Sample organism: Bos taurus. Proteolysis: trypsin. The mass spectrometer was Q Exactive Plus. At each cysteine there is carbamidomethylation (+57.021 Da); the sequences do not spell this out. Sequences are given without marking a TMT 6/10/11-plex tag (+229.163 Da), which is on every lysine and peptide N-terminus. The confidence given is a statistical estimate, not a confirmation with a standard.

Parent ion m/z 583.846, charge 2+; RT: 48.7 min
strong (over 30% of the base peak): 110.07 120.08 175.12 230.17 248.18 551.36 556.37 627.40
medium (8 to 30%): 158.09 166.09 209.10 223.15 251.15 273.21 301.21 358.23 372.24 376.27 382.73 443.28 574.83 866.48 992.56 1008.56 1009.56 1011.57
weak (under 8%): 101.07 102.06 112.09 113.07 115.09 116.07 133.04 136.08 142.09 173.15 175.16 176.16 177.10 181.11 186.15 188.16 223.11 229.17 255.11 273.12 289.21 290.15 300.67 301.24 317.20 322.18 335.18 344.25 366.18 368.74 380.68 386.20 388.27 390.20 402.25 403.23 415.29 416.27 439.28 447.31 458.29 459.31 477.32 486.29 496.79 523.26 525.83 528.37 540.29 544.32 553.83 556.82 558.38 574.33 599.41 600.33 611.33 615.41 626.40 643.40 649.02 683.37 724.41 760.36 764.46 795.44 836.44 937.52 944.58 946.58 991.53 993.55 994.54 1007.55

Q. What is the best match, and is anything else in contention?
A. AAALAHLDR
Match probability: 99%
Also possible: n/a

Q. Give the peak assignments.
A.
| m/z | ion |
|---|---|
| 110.07 | imm(H) |
| 112.09 | imm(R-NH3) |
| 158.09 | y1-NH3+ |
| 175.12 | y1+ |
| 181.11 | int AH-CO |
| 209.10 | int AH |
| 223.15 | int HL-CO |
| 230.17 | whole tag |
| 251.15 | int HL |
| 273.12 | y2-NH3+ |
| 273.21 | a1+ |
| 290.15 | y2+ |
| 301.21 | b1+ |
| 322.18 | int LAH |
| 344.25 | a2+ |
| 366.18 | int HLD |
| 372.24 | b2+ |
| 382.73 | b6++ |
| 386.20 | y3-NH3+ |
| 403.23 | y3+ |
| 415.29 | a3+ |
| 439.28 | b7++ |
| 443.28 | b3+ |
| 496.79 | b8++ |
| 523.26 | y4-NH3+ |
| 528.37 | a4+ |
| 540.29 | y4+ |
| 556.37 | b4+ |
| 574.83 | parent-H2O++ |
| 599.41 | a5+ |
| 611.33 | y5+ |
| 627.40 | b5+ |
| 724.41 | y6+ |
| 764.46 | b6+ |
| 795.44 | y7+ |
| 866.48 | y8+ |
| 992.56 | b8+ |